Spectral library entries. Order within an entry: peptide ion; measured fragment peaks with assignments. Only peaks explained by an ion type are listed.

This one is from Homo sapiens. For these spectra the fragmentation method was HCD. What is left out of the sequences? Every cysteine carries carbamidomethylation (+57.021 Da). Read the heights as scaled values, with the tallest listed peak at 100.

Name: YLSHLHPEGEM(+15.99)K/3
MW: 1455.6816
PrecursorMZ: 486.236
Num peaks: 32
110.072 13 imm H
129.103 14 y1-H2O
136.076 100 imm Y
147.114 5 y1
199.109 7 int. PE-CO
223.156 8 int. HL-CO
225.099 38 int. SH
227.104 9 int. PE
230.151 15 y2-CH4SO
249.161 57 a2
251.151 14 int. HL
277.156 6 b2
294.149 11 y2
320.173 10 int. LSH-H2O
321.660 9 y6-CH4SO²⁺
338.184 39 int. LSH
353.657 10 y6²⁺
413.168 11 int. PEGE
416.214 14 y4-CH4SO
475.244 16 int. SHLH
480.213 12 y4
545.259 7 y5-CH4SO
558.778 12 y10-CH4SO²⁺
590.776 9 y10²⁺
609.258 6 y5
642.312 34 y6-CH4SO
706.309 26 y6
779.372 9 y7-CH4SO
825.361 5 y7-H2O
843.369 6 y7
892.456 9 y8-CH4SO
956.454 6 y8
P(correct): 0.99

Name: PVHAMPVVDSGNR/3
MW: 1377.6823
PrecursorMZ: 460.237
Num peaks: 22
110.073 4 imm H
169.135 22 a2
175.120 7 y1
197.130 4 b2
209.104 4 int. HA
215.104 4 int. VD
268.637 3 b5²⁺
317.165 23 b6²⁺
334.189 11 b3
346.186 16 y3
405.227 31 b4
422.224 4 y8²⁺
433.218 76 y4
508.272 4 a5
530.232 4 y5-H2O
536.269 67 b5
548.247 100 y5
629.308 3 y6-H2O
633.324 4 b6
647.315 60 y6
732.390 34 b7
746.383 3 y7
P(correct): 0.99

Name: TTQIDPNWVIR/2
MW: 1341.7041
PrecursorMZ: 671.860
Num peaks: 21
101.071 52 imm Q
175.107 13 a2
175.119 17 y1
185.092 25 b2-H2O
202.119 4 int. TQ-CO
203.103 10 b2
212.103 9 int. PN
230.113 10 int. TQ
288.203 7 y2
313.151 19 b3-H2O
331.162 7 b3
387.271 7 y3
392.728 5 y6²⁺
398.181 5 int. PNW
497.248 4 int. PNWV
561.806 8 y9-H2O²⁺
573.353 5 y4
784.446 100 y6
899.473 24 y7
1012.558 15 y8
1140.618 7 y9
P(correct): 0.99

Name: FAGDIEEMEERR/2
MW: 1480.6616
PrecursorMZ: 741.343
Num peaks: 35
112.088 5 imm R-NH3
120.082 33 imm F
175.120 34 y1
191.119 21 a2
219.115 18 b2
244.095 6 int. AGD
276.137 5 b3
313.212 6 y2-H2O
331.223 26 y2
357.181 4 int. AGDI
391.165 22 b4
425.200 13 y6²⁺
443.239 5 y3-NH3
460.267 15 y3
476.252 7 a5
489.724 6 y7²⁺
504.249 4 b5
546.266 100 y8²⁺
572.286 5 y4-NH3
603.779 7 y9²⁺
632.292 15 y10²⁺
667.812 11 y11²⁺
703.327 9 y5-NH3
720.350 11 y5
732.338 13 precursor-H2O²⁺
732.836 20 precursor-NH3²⁺
762.340 6 b7
832.367 13 y6-NH3
849.397 8 y6
961.412 18 y7-NH3
978.441 6 y7
1074.498 7 y8-NH3
1246.551 12 y10-NH3
1263.574 4 y10
1307.569 10 b11
P(correct): 0.99